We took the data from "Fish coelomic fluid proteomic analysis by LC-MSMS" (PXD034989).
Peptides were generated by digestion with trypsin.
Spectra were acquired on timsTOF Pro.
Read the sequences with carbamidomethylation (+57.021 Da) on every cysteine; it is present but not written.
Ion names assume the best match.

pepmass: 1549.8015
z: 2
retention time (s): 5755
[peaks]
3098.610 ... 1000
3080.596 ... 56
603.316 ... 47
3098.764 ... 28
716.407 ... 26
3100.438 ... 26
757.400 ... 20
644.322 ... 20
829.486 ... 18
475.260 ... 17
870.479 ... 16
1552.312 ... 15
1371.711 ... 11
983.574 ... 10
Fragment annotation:
475.260: y4
603.316: y5 +Q
716.407: y6 +I
829.486: y7 +L
644.322: b7
757.400: b8 +I
870.479: b9 +L
983.574: b10 +L
1371.711: b14
3098.610: parent
Sequence: EGSASIVILLTDGDPTSGVTNLELIQSNVR - fairly confident
Monoisotopic mass: 3097.6143 Da; Error: -8.3 ppm; Matched intensity: 91%; Bonds covered: 9 of 29; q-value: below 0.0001; Precursor neutral mass: 3097.588 Da; Residues the ladder does not order: E1-V7, T11-D14, P15-E23, S27-R30